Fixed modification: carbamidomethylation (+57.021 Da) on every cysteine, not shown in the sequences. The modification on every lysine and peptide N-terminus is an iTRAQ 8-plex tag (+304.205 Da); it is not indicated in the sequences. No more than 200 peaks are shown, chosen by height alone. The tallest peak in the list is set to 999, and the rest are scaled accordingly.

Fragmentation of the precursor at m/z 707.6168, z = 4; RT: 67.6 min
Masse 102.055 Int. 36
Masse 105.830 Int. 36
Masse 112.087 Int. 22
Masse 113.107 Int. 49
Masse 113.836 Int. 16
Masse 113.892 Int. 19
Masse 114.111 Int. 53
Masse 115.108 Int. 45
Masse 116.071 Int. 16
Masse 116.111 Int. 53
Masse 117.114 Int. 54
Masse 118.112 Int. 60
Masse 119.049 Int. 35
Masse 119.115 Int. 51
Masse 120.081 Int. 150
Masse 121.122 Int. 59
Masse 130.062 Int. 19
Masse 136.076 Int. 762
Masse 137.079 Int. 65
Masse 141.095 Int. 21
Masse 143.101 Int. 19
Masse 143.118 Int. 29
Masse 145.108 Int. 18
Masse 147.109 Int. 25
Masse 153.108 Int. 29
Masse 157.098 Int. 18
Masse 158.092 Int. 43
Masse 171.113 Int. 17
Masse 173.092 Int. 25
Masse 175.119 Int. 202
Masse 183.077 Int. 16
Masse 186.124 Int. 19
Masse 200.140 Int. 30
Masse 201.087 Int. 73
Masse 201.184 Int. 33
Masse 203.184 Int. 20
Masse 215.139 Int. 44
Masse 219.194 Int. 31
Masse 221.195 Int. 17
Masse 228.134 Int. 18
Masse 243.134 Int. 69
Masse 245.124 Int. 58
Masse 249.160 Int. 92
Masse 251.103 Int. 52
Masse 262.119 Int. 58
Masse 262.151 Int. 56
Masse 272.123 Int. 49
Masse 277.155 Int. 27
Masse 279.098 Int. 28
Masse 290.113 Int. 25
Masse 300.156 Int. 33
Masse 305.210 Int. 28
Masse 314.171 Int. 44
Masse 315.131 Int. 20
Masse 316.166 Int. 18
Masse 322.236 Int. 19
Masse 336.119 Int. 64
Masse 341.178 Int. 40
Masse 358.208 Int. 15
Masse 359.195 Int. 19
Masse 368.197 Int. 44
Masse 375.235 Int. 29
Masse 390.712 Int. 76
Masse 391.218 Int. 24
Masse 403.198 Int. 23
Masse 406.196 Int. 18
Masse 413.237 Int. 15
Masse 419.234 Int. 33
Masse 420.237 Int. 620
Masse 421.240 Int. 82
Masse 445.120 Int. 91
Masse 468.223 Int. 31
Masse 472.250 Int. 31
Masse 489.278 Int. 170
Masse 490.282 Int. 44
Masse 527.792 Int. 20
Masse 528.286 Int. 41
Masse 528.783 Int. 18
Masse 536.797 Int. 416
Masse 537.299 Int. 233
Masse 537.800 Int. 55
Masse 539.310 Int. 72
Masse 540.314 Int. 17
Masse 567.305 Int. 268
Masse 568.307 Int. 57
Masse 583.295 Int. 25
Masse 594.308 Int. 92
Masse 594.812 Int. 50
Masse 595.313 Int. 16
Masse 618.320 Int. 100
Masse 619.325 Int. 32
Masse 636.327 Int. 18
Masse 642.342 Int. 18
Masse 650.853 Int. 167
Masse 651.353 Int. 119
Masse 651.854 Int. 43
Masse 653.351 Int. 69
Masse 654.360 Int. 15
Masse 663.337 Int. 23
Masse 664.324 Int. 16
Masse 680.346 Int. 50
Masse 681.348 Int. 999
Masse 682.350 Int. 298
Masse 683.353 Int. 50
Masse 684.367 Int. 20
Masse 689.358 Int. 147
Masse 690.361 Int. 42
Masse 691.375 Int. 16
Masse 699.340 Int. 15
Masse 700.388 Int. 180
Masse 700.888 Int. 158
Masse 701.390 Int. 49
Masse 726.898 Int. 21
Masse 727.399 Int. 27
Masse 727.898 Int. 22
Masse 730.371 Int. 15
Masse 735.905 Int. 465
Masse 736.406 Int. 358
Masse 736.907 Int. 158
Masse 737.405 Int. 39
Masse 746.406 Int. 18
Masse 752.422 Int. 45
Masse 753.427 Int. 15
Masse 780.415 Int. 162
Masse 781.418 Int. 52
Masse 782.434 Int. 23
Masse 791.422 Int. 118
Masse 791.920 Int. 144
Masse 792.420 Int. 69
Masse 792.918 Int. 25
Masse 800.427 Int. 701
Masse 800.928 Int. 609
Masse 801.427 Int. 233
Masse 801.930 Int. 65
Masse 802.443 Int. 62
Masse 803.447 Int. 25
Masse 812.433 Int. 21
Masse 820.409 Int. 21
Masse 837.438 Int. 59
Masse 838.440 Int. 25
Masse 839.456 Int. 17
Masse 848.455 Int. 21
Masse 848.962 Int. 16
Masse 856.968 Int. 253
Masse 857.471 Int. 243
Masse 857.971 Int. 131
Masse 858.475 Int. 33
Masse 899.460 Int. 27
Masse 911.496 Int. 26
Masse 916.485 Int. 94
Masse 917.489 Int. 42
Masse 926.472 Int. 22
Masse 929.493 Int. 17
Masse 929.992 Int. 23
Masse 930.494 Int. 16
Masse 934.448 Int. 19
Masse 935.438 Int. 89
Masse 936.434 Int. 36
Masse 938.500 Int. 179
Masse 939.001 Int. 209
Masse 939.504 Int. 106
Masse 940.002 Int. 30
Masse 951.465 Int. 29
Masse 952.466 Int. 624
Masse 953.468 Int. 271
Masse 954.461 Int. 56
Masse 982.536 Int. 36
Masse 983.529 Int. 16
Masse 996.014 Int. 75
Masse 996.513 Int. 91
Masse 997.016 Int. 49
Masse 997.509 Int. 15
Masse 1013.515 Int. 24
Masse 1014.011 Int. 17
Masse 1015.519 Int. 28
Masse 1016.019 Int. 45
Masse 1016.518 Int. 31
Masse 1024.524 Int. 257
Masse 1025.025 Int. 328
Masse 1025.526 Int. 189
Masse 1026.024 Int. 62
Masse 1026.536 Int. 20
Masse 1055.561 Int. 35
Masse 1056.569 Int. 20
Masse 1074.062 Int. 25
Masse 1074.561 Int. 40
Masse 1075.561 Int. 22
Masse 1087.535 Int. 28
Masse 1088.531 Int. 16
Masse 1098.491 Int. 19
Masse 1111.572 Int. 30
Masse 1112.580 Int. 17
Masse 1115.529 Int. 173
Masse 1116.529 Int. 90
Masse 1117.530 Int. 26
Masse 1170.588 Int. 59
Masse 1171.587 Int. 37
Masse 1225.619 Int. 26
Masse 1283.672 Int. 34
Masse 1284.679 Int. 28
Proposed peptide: DFNVGDYIEAVLDRNLAENISR
How sure: confident, 99%
Elemental formula: C116[13C]7H195N34[15N]O41
Monoisotopic mass: 2826.4455 Da
Error: -2.6 ppm
Backbone bonds with an ion: 21 of 21
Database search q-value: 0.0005
From protein: Glycogen phosphorylase, brain form (Pygb, P53534)
Observed mass: 2826.438 Da
Explained peaks: y1 at 175.119 | y2 at 262.151 | y3 at 375.235 | y4 at 489.278 | y5 at 618.320 | y6 at 689.358 | y7 at 802.443 | y8 at 916.485 | y9++ at 536.797 | y10++ at 594.308 | y11++ at 650.853 | y12++ at 700.388 | y13++ at 735.905 | y14++ at 800.427 | y15++ at 856.968 | y16++ at 938.500 | y17++ at 996.014 | y18++ at 1024.524 | y19++ at 1074.062 | b1 at 420.237 | b2 at 567.305 | b3 at 681.348 | b4 at 780.415 | b5 at 837.438 | b6 at 952.466 | b7 at 1115.529 | b15++ at 1013.515 | y1-NH3 at 158.092 | y2-NH3 at 245.124 | y4-NH3 at 472.250 | y8-NH3 at 899.460 | y9-NH3 at 1055.561 | y9-H2O++ at 527.792 | y9-NH3++ at 528.286 | y10-NH3 at 1170.588 | y11-NH3++ at 642.342 | y12-H2O++ at 691.375 | y13-H2O++ at 726.898 | y13-NH3++ at 727.399 | y14-H2O++ at 791.422 | y14-NH3++ at 791.920 | y15-NH3++ at 848.455 | y16-H2O++ at 929.493 | y16-NH3++ at 929.992 | y18-H2O++ at 1015.519 | y18-NH3++ at 1016.019 | b3-H2O at 663.337 | b5-NH3 at 820.409 | b6-NH3 at 935.438 | a2 at 539.310 | a3 at 653.351 | a4 at 752.422 | a7 at 1087.535 | internal AV-CO at 143.118 | internal VG at 157.098 | internal AV at 171.113 | internal EA-CO at 173.092 | internal EA-H2O at 183.077 | internal NL-CO at 200.140 | internal EA at 201.087 | internal IE-CO at 215.139 | internal NL at 228.134 | internal IE at 243.134 | internal YI-CO at 249.160 | internal DY-CO at 251.103 | internal FN at 262.119 | internal VGD at 272.123 | internal YI at 277.155 | internal DY at 279.098 | internal EAV at 300.156 | internal IEA at 314.171 | internal AEN at 315.131 | internal GDY at 336.119 | internal YIE at 406.196 | internal IEAV at 413.237 | immonium E at 102.055 | immonium R-NH3 at 112.087 | immonium Y at 136.076 | intact tag at 305.210 | reporter at 113.107 | reporter at 114.111 | reporter at 115.108 | reporter at 116.111 | reporter at 117.114 | reporter at 118.112 | reporter at 119.115 | reporter at 121.122 | immonium Y isotope at 137.079 | b1 isotope at 421.240 | y4 isotope at 490.282 | y9-NH3++ isotope at 528.783 | y9++ isotope at 537.299 | y9++ 2nd isotope at 537.800 | a2 isotope at 540.314 | b2 isotope at 568.307 | y10++ isotope at 594.812 | y10++ 2nd isotope at 595.313 | y5 isotope at 619.325 | y11++ isotope at 651.353 | y11++ 2nd isotope at 651.854 | a3 isotope at 654.360 | b3 isotope at 682.350 | b3 2nd isotope at 683.353 | b3 3rd isotope at 684.367 | y6 isotope at 690.361 | y12++ isotope at 700.888 | y12++ 2nd isotope at 701.390 | y13-NH3++ isotope at 727.898 | y13++ isotope at 736.406 | y13++ 2nd isotope at 736.907 | y13++ 3rd isotope at 737.405 | a4 isotope at 753.427 | b4 isotope at 781.418 | b4 2nd isotope at 782.434 | y14-NH3++ isotope at 792.420 | y14-NH3++ 2nd isotope at 792.918 | y14++ isotope at 800.928 | y14++ 2nd isotope at 801.427 | y14++ 3rd isotope at 801.930 | y7 isotope at 803.447 | b5 isotope at 838.440 | b5 2nd isotope at 839.456 | y15-NH3++ isotope at 848.962 | y15++ isotope at 857.471 | y15++ 2nd isotope at 857.971 | y15++ 3rd isotope at 858.475 | y8 isotope at 917.489 | y16-NH3++ isotope at 930.494 | b6-NH3 isotope at 936.434 | y16++ isotope at 939.001 | y16++ 2nd isotope at 939.504 | y16++ 3rd isotope at 940.002 | b6 isotope at 953.468 | b6 2nd isotope at 954.461 | y17++ isotope at 996.513 | y17++ 2nd isotope at 997.016 | y17++ 3rd isotope at 997.509 | b15++ isotope at 1014.011 | y18-NH3++ isotope at 1016.518 | y18++ isotope at 1025.025 | y18++ 2nd isotope at 1025.526 | y18++ 3rd isotope at 1026.024 | y9-NH3 isotope at 1056.569 | y19++ isotope at 1074.561 | a7 isotope at 1088.531 | b7 isotope at 1116.529 | b7 2nd isotope at 1117.530 | y10-NH3 isotope at 1171.587

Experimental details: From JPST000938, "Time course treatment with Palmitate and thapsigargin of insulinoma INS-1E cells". The sample analysed here came from Rattus rattus. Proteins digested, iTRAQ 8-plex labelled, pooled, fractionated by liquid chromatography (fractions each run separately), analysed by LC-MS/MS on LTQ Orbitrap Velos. Conditions of this sample: material: INS-1E insulinoma cells; strain: INS-1E. Proteins were proteolysed with trypsin. The mass spectrometer used was LTQ Orbitrap Velos, with HCD as the fragmentation method.